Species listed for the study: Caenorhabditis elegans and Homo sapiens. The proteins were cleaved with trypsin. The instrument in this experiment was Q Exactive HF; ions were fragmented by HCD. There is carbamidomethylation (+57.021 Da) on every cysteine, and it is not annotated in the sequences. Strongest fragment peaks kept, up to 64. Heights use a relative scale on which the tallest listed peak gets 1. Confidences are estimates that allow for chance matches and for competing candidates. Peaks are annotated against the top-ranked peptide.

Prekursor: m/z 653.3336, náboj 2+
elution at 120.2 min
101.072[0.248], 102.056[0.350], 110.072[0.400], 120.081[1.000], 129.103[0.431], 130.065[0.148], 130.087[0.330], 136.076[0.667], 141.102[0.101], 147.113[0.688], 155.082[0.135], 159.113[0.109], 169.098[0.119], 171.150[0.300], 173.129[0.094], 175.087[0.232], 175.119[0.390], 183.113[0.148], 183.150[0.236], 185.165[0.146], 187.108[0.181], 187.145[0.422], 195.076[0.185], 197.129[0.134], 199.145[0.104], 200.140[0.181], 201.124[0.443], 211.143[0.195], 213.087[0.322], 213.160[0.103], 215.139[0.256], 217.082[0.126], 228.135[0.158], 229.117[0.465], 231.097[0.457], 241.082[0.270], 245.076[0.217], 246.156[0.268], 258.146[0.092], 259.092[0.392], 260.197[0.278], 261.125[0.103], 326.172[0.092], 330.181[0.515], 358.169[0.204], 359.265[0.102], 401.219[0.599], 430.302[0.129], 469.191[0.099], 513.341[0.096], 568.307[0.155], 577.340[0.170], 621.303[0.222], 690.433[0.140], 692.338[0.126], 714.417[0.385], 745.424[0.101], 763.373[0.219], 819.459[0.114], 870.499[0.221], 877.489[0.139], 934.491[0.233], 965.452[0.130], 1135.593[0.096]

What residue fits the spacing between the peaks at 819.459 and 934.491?
Peak-to-peak difference 115.032; matches aspartate (D), residue mass 115.027.

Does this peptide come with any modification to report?
Yes, the peptide has oxidation on M7.

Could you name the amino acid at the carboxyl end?
K (lysine).

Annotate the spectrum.
a1 at 102.056, y1-H2O at 129.103, y1-NH3 at 130.087, y1 at 147.113, a2 at 231.097, b2-H2O at 241.082, b2 at 259.092, y2 at 260.197, y3 at 359.265, y4 at 430.302, b4-H2O at 469.191, y5-CH4SO at 513.341, y5 at 577.340, y7 at 819.459, y8-CH4SO at 870.499, y8 at 934.491

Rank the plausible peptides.
* EELDELM[Oxidation]AVIK [very high]

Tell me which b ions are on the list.
b2.

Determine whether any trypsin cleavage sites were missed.
The peptide contains none.

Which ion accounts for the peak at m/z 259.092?
Assignment for m/z 259.092: b2, i.e. the first 2 residues (EE), charge 1+.

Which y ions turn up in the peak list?
y1, y2, y3, y4, y5, y7 and y8.